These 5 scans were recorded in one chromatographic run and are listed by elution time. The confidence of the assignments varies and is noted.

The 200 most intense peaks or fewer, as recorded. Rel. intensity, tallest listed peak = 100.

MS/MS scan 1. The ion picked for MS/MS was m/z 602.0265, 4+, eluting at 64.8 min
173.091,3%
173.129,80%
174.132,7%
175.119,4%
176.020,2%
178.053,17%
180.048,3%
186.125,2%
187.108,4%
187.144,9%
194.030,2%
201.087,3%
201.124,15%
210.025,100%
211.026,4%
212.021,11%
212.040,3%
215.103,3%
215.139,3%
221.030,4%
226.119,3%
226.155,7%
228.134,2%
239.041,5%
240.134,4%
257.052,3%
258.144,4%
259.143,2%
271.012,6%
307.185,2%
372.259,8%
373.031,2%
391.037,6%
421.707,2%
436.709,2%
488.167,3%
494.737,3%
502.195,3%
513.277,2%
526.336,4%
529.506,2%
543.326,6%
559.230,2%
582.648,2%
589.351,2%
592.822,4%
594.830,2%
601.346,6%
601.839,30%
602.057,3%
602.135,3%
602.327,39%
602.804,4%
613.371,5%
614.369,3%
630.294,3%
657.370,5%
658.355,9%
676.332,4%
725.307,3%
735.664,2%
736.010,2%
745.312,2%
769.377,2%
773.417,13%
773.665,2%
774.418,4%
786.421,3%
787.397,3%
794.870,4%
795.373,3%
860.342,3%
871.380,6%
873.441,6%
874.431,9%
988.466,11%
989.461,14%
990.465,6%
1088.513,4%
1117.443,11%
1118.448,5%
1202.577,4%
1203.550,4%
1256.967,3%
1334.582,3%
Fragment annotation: [(173.129, "a2"), (174.132, "a2 iso1"), (201.124, "b2"), (240.134, "b3-H2O"), (258.144, "b3"), (372.259, "y3"), (502.195, "int(PSAMD)"), (543.326, "y5"), (658.355, "y6"), (735.664, "y21³⁺"), (769.377, "y7-H2O"), (787.397, "y7"), (874.431, "y8"), (989.461, "y9"), (990.465, "y9 iso1"), (1088.513, "y10"), (1203.550, "y11"), (1334.582, "y12")]
Candidate: SIGAEDDKPSAMDVDSEN(+0.98)GNPKK (80%) / SIGAEDDKPSAMDVDSENGNPKK with an M+1 precursor (5%) / something else (15%)

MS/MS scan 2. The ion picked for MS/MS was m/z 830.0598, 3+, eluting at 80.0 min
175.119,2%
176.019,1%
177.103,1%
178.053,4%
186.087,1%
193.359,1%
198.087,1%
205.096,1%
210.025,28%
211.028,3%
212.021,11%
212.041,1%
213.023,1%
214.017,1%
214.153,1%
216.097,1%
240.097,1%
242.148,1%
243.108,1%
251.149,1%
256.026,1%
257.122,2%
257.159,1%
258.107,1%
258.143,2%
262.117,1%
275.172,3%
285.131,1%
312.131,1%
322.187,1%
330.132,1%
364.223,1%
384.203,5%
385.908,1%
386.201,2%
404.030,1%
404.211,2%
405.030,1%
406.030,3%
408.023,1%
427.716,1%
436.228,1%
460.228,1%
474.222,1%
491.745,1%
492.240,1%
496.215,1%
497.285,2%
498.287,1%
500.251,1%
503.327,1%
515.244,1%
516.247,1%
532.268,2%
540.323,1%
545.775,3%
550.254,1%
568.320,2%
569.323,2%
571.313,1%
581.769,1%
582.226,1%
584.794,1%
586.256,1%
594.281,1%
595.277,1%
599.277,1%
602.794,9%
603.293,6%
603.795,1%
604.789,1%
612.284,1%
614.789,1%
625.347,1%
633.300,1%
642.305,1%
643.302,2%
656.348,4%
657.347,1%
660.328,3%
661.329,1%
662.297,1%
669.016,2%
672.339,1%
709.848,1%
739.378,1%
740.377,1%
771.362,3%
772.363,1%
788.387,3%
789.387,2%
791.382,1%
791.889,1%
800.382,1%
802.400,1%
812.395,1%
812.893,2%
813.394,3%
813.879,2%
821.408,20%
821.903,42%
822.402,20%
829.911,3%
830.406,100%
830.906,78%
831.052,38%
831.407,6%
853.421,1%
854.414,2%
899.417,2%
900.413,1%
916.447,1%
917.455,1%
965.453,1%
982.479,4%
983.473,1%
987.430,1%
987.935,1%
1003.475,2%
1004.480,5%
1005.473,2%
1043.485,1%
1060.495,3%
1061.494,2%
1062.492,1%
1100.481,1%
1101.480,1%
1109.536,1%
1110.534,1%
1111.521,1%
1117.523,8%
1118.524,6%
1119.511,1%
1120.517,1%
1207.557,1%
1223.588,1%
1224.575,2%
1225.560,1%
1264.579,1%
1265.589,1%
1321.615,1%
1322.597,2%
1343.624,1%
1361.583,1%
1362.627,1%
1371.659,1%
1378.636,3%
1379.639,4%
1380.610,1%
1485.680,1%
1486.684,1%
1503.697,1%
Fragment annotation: [(242.148, "int(LAG)"), (243.108, "int(AGN)"), (257.159, "y2-H2O"), (258.143, "y2-NH3"), (262.117, "int(GGF)"), (275.172, "y2"), (322.187, "int(HLA)"), (384.203, "b3"), (386.201, "y3-H2O"), (404.211, "y3"), (427.716, "b8²⁺"), (491.745, "b9²⁺"), (497.285, "b4"), (498.287, "b4 iso1"), (515.244, "y4-NH3"), (532.268, "y4"), (550.254, "y10-H2O²⁺"), (568.320, "b5"), (569.323, "b5 iso1"), (625.347, "b6"), (643.302, "y5-NH3"), (660.328, "y5"), (661.329, "y5 iso1"), (739.378, "b7"), (740.377, "b7 iso1"), (771.362, "y6-NH3"), (772.363, "y6-NH3 iso1"), (788.387, "y6"), (789.387, "y6 iso1"), (854.414, "b8"), (899.417, "y7-NH3"), (900.413, "y7-NH3 iso1"), (916.447, "y7"), (917.455, "y7 iso1"), (965.453, "b9-NH3"), (982.479, "b9"), (987.430, "y19-H2O²⁺"), (987.935, "y19-H2O²⁺ iso1"), (1003.475, "y8"), (1043.485, "y9-NH3"), (1060.495, "y9"), (1061.494, "y9 iso1"), (1062.492, "y9 iso2"), (1100.481, "y10-NH3"), (1101.480, "y10-NH3 iso1"), (1110.534, "b10"), (1117.523, "y10"), (1118.524, "y10 iso1"), (1207.557, "b12-NH3"), (1224.575, "b12"), (1264.579, "y11"), (1265.589, "y11 iso1"), (1321.615, "y12"), (1361.583, "y13-NH3"), (1371.659, "b13"), (1378.636, "y13"), (1379.639, "y13 iso1"), (1485.680, "b15"), (1486.684, "b15 iso1")]
Candidate: VFHLAGNN(+0.98)QQGGFGGSQQQQEQK (85%) / VFHLAGN(+0.98)NQQGGFGGSQQQQEQK (10%)

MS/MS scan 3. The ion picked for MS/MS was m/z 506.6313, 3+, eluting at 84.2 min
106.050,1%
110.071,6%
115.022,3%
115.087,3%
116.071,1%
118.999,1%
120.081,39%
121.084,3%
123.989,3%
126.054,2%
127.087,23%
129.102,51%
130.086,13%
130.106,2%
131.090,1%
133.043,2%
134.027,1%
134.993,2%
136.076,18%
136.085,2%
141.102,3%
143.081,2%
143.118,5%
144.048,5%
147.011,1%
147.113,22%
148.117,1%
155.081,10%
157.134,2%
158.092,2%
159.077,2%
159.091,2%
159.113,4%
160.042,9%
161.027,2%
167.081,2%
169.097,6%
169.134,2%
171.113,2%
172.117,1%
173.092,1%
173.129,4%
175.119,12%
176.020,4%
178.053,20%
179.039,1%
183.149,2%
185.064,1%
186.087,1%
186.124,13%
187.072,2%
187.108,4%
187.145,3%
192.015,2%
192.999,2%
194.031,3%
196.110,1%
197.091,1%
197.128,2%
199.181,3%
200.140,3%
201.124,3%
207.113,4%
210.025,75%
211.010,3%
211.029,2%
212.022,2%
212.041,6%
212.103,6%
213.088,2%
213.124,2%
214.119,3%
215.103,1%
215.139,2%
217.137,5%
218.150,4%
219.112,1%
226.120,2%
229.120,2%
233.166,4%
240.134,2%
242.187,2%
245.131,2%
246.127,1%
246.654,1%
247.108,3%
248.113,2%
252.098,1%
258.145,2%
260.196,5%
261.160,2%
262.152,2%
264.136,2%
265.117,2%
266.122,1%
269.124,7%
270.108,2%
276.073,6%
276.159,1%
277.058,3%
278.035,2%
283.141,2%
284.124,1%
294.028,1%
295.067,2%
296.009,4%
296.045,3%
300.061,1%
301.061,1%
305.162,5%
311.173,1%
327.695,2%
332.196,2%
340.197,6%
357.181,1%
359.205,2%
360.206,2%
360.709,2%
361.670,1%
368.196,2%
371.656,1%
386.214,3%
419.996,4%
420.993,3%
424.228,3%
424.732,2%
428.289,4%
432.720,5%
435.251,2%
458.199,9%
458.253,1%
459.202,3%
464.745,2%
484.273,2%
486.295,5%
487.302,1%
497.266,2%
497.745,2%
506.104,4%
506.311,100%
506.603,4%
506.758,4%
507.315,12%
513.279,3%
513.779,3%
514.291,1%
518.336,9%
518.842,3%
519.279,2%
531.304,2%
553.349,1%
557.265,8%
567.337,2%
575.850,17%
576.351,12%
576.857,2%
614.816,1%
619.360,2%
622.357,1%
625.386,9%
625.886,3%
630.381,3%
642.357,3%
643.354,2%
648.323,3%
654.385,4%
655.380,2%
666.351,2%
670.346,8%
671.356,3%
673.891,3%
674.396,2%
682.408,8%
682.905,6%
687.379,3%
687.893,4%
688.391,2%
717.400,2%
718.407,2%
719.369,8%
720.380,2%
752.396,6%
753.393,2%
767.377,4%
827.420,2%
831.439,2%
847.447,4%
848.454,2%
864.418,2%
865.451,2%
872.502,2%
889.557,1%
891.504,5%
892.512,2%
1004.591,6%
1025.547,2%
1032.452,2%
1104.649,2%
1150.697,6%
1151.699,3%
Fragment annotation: [(127.087, "a2"), (129.102, "y1-H2O"), (130.086, "y1-NH3"), (130.106, "y1-H2O iso1"), (131.090, "y1-NH3 iso1"), (147.113, "y1"), (148.117, "y1 iso1"), (155.081, "b2"), (242.187, "y2-H2O"), (252.098, "b3-NH3"), (260.196, "y2"), (269.124, "b3"), (311.173, "int(PNV)"), (340.197, "a4"), (368.196, "b4"), (428.289, "y4"), (518.336, "y10²⁺"), (518.842, "y10²⁺ iso1"), (567.337, "y11-NH3²⁺"), (575.850, "y11²⁺"), (576.351, "y11²⁺ iso1"), (576.857, "y11²⁺ iso2"), (625.386, "y12²⁺"), (625.886, "y12²⁺ iso1"), (673.891, "y13-NH3²⁺"), (674.396, "y13-NH3²⁺ iso1"), (682.408, "y13²⁺"), (682.905, "y13²⁺ iso1"), (1150.697, "y11"), (1151.699, "y11 iso1")]
Candidate: GPNVN(+0.98)AAVRPLPALK (99%)

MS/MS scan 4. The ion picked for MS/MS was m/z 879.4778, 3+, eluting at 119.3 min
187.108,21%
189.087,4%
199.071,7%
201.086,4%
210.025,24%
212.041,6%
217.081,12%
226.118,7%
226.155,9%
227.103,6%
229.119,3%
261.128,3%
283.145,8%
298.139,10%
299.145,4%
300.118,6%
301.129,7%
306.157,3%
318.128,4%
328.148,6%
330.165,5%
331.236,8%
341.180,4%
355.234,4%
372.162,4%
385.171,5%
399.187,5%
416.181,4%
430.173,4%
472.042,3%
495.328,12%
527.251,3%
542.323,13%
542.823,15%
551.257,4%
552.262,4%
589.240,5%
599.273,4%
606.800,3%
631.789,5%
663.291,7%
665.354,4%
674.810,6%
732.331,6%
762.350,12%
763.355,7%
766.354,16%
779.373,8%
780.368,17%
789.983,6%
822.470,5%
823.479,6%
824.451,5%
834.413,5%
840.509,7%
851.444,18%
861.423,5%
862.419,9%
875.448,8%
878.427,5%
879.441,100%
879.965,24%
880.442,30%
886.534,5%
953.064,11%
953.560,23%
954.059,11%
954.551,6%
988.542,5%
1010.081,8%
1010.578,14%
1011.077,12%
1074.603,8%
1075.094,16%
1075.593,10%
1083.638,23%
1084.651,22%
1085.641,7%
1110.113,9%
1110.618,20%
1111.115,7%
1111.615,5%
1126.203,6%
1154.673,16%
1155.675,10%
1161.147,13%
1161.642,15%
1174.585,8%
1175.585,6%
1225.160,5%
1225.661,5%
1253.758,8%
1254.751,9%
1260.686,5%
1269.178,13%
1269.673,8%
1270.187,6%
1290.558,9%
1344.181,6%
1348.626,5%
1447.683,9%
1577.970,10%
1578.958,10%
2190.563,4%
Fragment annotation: [(187.108, "b2"), (298.139, "b3-H2O"), (299.145, "b3-H2O iso1"), (300.118, "int(SET-H2O)"), (318.128, "int(SET)"), (328.148, "int(PET)"), (331.236, "y3"), (341.180, "int(APTA)"), (355.234, "int(QIL)"), (399.187, "b4-H2O"), (416.181, "int(TAEN)"), (495.328, "int(PKVVA)"), (542.323, "y10²⁺"), (542.823, "y10²⁺ iso1"), (599.273, "b6-H2O"), (953.064, "y18²⁺"), (953.560, "y18²⁺ iso1"), (954.059, "y18²⁺ iso2"), (1010.081, "y19²⁺"), (1010.578, "y19²⁺ iso1"), (1011.077, "y19²⁺ iso2"), (1074.603, "y20²⁺"), (1083.638, "y10"), (1110.113, "y21²⁺"), (1110.618, "y21²⁺ iso1"), (1111.115, "y21²⁺ iso2"), (1111.615, "y21²⁺ iso3"), (1154.673, "y11"), (1155.675, "y11 iso1"), (1225.160, "y23²⁺"), (1225.661, "y23²⁺ iso1"), (1253.758, "y12"), (1254.751, "y12 iso1"), (1577.970, "y15")]
Candidate: VSETAENPETPKVVAPTAEQILAIK with an M+1 precursor (80%) / VSETAEN(+0.98)PETPKVVAPTAEQILAIK (10%)

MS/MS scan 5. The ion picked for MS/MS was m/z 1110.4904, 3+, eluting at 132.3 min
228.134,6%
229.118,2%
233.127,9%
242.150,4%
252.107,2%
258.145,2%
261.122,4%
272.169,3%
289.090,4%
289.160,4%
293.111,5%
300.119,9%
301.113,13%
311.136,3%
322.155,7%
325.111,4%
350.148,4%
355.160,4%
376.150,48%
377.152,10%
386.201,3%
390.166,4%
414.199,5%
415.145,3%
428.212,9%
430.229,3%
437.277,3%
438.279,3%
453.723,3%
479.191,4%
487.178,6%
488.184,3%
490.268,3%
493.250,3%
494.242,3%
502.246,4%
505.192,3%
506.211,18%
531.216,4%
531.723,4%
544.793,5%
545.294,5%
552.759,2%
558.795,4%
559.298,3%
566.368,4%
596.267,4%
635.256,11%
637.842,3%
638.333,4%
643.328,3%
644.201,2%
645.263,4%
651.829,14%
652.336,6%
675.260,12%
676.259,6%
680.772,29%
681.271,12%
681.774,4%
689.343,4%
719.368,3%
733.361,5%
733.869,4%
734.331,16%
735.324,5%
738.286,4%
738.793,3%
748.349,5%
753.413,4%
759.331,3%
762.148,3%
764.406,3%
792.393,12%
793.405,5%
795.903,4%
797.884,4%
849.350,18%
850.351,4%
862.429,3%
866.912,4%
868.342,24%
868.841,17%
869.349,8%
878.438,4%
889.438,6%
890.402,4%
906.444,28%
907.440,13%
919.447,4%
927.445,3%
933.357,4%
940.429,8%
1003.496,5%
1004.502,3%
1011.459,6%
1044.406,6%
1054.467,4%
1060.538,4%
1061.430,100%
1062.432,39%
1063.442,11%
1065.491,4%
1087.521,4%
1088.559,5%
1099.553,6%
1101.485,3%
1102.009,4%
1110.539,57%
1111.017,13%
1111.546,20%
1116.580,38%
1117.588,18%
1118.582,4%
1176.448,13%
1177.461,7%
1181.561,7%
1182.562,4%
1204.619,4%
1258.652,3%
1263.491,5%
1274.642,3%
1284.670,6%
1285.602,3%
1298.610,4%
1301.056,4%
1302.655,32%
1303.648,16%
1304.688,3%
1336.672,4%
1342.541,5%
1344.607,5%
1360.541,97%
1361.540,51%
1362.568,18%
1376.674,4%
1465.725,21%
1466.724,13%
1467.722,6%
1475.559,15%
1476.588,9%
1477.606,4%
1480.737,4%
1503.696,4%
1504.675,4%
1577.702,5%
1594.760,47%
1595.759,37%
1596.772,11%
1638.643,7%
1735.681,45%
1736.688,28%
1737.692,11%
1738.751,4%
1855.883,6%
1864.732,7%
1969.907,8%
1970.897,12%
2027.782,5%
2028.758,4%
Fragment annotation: [(229.118, "int(VE)"), (233.127, "int(PY-CO)"), (242.150, "int(QI)"), (252.107, "int(HN)"), (261.122, "int(PY)"), (289.160, "y2"), (293.111, "int(YE)"), (300.119, "int(DPS)"), (301.113, "b3"), (322.155, "int(WY-CO)"), (350.148, "int(WY)"), (376.150, "int(PYD)"), (377.152, "int(PYD) iso1"), (386.201, "a4"), (390.166, "int(YEP)"), (414.199, "b4"), (415.145, "int(DPSD)"), (453.723, "b9²⁺"), (479.191, "int(WYE)"), (493.250, "b10-H2O²⁺"), (502.246, "b10²⁺"), (505.192, "int(EPYD)"), (506.211, "y4"), (531.216, "y9²⁺"), (531.723, "y9²⁺ iso1"), (558.795, "b11²⁺"), (559.298, "b11²⁺ iso1"), (635.256, "y5"), (643.328, "b12-NH3²⁺"), (651.829, "b12²⁺"), (652.336, "b12²⁺ iso1"), (675.260, "int(PYDPSD)"), (676.259, "int(PYDPSD) iso1"), (680.772, "y12²⁺"), (681.271, "y12²⁺ iso1"), (681.774, "y12²⁺ iso2"), (733.361, "b13²⁺"), (733.869, "b13²⁺ iso1"), (734.331, "y6"), (738.286, "y13²⁺"), (738.793, "y13²⁺ iso1"), (764.406, "a8"), (792.393, "b8"), (797.884, "b14²⁺"), (849.350, "y7"), (850.351, "y7 iso1"), (868.342, "y15²⁺"), (868.841, "y15²⁺ iso1"), (869.349, "y15²⁺ iso2"), (906.444, "b9"), (907.440, "b9 iso1"), (1003.496, "b10"), (1004.502, "b10 iso1"), (1044.406, "y9-NH3"), (1061.430, "y9"), (1062.432, "y9 iso1"), (1063.442, "y9 iso2"), (1099.553, "b11-NH3"), (1116.580, "b11"), (1117.588, "b11 iso1"), (1118.582, "b11 iso2"), (1176.448, "y10"), (1177.461, "y10 iso1"), (1263.491, "y11"), (1302.655, "b12"), (1303.648, "b12 iso1"), (1342.541, "y12-H2O"), (1360.541, "y12"), (1361.540, "y12 iso1"), (1465.725, "b13"), (1466.724, "b13 iso1"), (1467.722, "b13 iso2"), (1475.559, "y13"), (1594.760, "b14"), (1595.759, "b14 iso1"), (1596.772, "b14 iso2"), (1638.643, "y14"), (1735.681, "y15"), (1736.688, "y15 iso1"), (1737.692, "y15 iso2"), (1864.732, "y16"), (1969.907, "b17"), (1970.897, "b17 iso1"), (2027.782, "y17")]
Candidate: N(+0.98)GQIGIAHNPLWYEPYDPSDPDDVEGC(+57.02)NR (85%) / NGQ(+0.98)IGIAHNPLWYEPYDPSDPDDVEGC(+57.02)NR (5%)

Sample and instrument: This one is from Arabidopsis thaliana. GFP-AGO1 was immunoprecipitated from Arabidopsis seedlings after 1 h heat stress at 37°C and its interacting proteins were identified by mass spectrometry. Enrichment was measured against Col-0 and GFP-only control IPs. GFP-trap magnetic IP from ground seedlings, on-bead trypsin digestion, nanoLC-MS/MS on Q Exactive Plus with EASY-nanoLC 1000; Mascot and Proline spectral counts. Experimental condition: material: seedlings, GFP immunoprecipitate. The sample was digested using trypsin. Instrument = Q Exactive Plus.